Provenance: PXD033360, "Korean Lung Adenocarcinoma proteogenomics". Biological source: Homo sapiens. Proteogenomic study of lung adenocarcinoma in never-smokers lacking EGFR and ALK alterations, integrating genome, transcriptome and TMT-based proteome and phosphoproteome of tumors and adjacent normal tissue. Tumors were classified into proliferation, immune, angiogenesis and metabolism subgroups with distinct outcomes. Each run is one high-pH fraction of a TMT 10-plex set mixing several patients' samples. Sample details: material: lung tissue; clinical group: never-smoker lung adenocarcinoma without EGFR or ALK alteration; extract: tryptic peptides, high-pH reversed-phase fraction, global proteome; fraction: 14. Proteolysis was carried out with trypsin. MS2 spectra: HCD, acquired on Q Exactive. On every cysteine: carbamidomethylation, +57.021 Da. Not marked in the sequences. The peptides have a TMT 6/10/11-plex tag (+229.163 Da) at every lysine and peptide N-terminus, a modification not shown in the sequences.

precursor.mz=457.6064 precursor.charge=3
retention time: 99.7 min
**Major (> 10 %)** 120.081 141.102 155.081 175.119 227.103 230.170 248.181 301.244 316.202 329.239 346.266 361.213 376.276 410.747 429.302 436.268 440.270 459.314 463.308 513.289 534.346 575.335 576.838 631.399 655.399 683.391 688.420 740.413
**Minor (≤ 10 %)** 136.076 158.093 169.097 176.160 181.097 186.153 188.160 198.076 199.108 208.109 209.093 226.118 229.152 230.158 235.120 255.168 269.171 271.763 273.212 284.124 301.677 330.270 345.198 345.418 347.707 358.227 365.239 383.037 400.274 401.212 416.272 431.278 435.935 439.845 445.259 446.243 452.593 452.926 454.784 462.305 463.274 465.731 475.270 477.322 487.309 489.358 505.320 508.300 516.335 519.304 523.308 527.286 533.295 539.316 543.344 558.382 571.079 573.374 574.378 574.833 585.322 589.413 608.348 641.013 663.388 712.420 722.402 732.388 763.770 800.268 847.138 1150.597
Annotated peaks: y1 +K (376.276) | y2 +S (463.308) | y3 +A (534.346) | y4 +P (631.399) | y4++ (316.202) | y5 +G (688.420) | b1 +V (329.239) | b4 +QPE (683.391) | b5 +G (740.413) | y3-H2O (516.335) | b2-NH3 (440.270) | b5-H2O (722.402) | a1 (301.244) | a2 (429.302) | a4 (655.399) | a5 (712.420) | int(PA-CO) (141.102) | int(GP) (155.081) | int(PA) (169.097) | int(PE-CO) (199.108) | int(PE-H2O) (209.093) | int(QP) (226.118) | int(PE) (227.103) | int(PEG) (284.124) | cleaved tag (230.170)
Peptide candidates:
1. VQPEGPASK - near certain, 99%
Modified residues: only the fixed ones
Monoisotopic mass: 1369.7971 Da
Intensity explained: 60%
Observed mass: 1369.797 Da